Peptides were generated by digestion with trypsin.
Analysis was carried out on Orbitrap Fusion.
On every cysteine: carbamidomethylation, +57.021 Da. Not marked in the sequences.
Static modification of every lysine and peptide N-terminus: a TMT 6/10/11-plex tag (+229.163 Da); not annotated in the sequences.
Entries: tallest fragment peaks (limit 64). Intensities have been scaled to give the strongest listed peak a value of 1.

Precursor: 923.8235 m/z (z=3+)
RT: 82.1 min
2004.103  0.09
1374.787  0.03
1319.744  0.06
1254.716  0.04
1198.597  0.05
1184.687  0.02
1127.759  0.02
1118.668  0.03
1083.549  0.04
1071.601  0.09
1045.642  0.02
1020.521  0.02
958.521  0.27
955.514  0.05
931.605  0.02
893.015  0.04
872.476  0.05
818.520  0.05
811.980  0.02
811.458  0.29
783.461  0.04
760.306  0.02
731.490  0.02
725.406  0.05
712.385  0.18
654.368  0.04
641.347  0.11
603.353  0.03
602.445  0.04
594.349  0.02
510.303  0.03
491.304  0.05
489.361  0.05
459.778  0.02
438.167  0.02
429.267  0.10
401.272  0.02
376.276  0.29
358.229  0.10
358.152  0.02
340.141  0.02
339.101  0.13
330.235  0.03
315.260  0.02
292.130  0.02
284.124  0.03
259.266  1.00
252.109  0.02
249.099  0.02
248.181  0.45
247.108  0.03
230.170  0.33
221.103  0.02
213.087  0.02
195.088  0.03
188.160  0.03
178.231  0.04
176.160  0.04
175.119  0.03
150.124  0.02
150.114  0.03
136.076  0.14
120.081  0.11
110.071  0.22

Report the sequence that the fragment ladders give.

The precursor is at m/z 923.8235, its charge is 3+, and its neutral mass is 2768.449 Da.

y series (read from the C-terminus; start 19.018, water plus a proton):
y1 376.276: +357.258 = K(+229.16)
y2 491.304: +115.028 = D
y3 654.368: +163.064 = Y
y4 725.406: +71.038 = A
y5 872.476: +147.070 = F
Last y ion to MH+: 1896.98 = a gap that this step does not resolve

The b series is read from the N-terminus and starts from a proton (1.007):
b1 358.229: +357.222 = Q with the terminal +229.16
b2 429.267: +71.038 = A
b4 641.347: +212.080 = possibly D + P
b5 712.385: +71.038 = A
b6 811.458: +99.073 = V
b7 958.521: +147.063 = F
b8 1071.601: +113.080 = L/I
b9 1184.687: +113.086 = L/I

Joining the ladders at b 1184.687 and y 872.476: 713.30 = a gap that this step does not resolve

Sequence with mass gaps: QA<gap 212.080>AVFLL<gap 713.30>FAYDK. Read L as L or I.

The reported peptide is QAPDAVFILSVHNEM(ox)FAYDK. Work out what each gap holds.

PD accounts for the 212.080 gap (calc. 212.080).
SVHNEM(ox) accounts for the 713.30 gap (calc. 713.280).
The peptide's calculated mass is 2768.425 Da.

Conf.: good
Peak identities: 230.170: intact tag | 376.276: y1 | 811.458: b6 | 958.521: b7 | 110.071: imm. H | 712.385: b5 | 136.076: imm. Y | 641.347: b4 | 120.081: imm. F | 358.229: b1 | 429.267: b2 | 1071.601: b8 | 955.514: y6-CH4SO | 491.304: y2 | 725.406: y4 | 872.476: y5 | 1198.597: y8-CH4SO | 654.368: y3 | 783.461: a6 | 284.124: internal APD | 330.235: a1 | 252.109: internal HN | 1184.687: b9 | 213.087: internal PD | 401.272: a2 | 1020.521: y15-H2O^2+